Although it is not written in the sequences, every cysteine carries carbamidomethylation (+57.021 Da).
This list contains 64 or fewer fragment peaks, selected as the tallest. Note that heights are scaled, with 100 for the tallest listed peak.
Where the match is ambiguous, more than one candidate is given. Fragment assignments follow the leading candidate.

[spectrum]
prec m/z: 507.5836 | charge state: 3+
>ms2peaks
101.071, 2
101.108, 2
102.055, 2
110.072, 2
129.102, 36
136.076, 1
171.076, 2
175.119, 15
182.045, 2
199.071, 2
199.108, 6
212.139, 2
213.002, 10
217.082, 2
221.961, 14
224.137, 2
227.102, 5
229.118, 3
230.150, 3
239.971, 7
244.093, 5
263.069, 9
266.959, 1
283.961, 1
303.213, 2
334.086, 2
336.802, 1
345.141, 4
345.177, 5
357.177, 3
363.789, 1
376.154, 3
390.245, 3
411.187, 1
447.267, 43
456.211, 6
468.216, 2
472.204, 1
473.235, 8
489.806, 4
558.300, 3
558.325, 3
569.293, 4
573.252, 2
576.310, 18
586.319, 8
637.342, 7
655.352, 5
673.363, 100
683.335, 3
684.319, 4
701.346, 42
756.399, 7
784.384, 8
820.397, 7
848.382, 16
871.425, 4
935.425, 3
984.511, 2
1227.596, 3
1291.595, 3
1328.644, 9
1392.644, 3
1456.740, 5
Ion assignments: 175.119 (y_1 +R); 303.213 (y_2 +K); 390.245 (y_3 +S); 447.267 (y_4 +G); 224.137 (y_4(2+)); 576.310 (y_5 +E); 673.363 (y_6 +P); 820.397 (y_7 +M[+15.9949]); 935.425 (y_8 +D); 468.216 (y_8(2+)); 1291.595 (y_11 +DQL); 1392.644 (y_12 +T); 230.150 (b_2 +KT); 345.177 (b_3 +D); 473.235 (b_4 +Q); 586.319 (b_5 +L); 701.346 (b_6 +D); 848.382 (b_7 +M[+15.9949]); 558.300 (y_5-H2O); 655.352 (y_6-H2O); 756.399 (y_7-CH4SO); 871.425 (y_8-CH4SO); 984.511 (y_9-CH4SO); 1227.596 (y_11-CH4SO); 1328.644 (y_12-CH4SO); 212.139 (b_2-H2O); 456.211 (b_4-NH3); 569.293 (b_5-NH3); 683.335 (b_6-H2O); 684.319 (b_6-NH3); 784.384 (b_7-CH4SO); 101.108 (a_1); 558.325 (a_5); 199.071 (internal TD-H2O); 199.108 (internal PE-CO); 217.082 (internal TD); 227.102 (internal PE); 229.118 (internal LD); 244.093 (internal DQ); 263.069 (internal DM[+15.9949]); 345.141 (internal TDQ); 357.177 (internal DQL); 376.154 (internal LDM[+15.9949]); 472.204 (internal DQLD); 101.071 (Imm-Q); 102.055 (Imm-E)
Best match: KTDQLDM[+15.9949]PEGSKR (99%)
Mods: oxidation on M7
Monoisotopic mass: 1519.7301 Da
Intensity explained: 79%
Cleavages seen: 12 of 12
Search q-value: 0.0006
Residues whose order the peaks leave open: none

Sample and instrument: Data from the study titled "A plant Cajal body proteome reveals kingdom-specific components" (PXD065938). The analysed material came from Nicotiana benthamiana. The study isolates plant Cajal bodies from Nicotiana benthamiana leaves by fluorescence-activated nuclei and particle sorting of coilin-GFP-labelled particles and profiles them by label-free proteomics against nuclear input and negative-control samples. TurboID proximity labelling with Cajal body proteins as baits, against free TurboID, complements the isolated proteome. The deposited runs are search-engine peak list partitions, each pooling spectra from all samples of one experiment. Conditions of this sample: material: leaf; extract: streptavidin-enriched biotinylated proteins; treatment: biotin labelling; method: Q Exactive HF, top7; pooled peak list. Protease used: trypsin. Multiply charged fragments may be listed at their singly charged m/z, since the data were charge-deconvoluted.